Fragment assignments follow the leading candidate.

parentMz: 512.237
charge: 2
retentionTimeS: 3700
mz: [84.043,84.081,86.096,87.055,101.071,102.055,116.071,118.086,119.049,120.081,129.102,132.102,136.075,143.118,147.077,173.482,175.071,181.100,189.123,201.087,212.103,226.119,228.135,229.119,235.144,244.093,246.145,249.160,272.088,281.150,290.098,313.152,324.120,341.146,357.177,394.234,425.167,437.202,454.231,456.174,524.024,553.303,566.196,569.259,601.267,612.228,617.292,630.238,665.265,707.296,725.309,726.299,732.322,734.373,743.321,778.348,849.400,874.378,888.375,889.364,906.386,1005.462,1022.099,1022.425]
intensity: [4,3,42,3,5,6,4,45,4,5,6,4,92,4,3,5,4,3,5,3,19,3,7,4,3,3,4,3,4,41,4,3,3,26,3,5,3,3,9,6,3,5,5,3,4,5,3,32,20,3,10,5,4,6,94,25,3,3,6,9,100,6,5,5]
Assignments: 118.086 y1+ +V, 281.150 y2+ +Y, 394.234 y3+ +L, 734.373 y6+ +PNE, 849.400 y7+ +D, 175.071 b2+ +SS, 290.098 b3+ +D, 630.238 b6+ +PNE, 743.321 b7+ +L, 906.386 b8+ +Y, 272.088 b3-H2O+, 612.228 b6-H2O+, 725.309 b7-H2O+, 726.299 b7-NH3+, 888.375 b8-H2O+, 889.364 b8-NH3+, 147.077 a2+, 212.103 PN internal, 244.093 NE internal, 341.146 PNE internal, 357.177 NEL internal, 454.231 PNEL internal, 456.174 DPNE internal, 617.292 PNELY internal, 84.043 Imm-E-H2O, 86.096 Imm-L/I, 87.055 Imm-N, 102.055 Imm-E, 136.075 Imm-Y
Peptide call: SSDPNELYV
Conf.: 0.99
PTMs: none | Molecular formula: C44H66N10O18 | Calculated monoisotopic mass: 1022.4557 Da | Backbone bonds with an ion: 5 of 8 | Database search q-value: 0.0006 | Precursor neutral mass: 1022.459 Da | Stretches of unproven order: P4-E6

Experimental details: Sample origin: Homo sapiens. The sample: run type: fraction series; strain: SK-N-MC expressing HLA-A*02:01; material: cells; health: Ewing sarcoma; treatment: untreated; extract: HLA class I peptides (bb7.2 immunoprecipitation); fraction: 6. Digestion protocol: none (no protease). The experiment used Orbitrap Fusion as its mass spectrometer.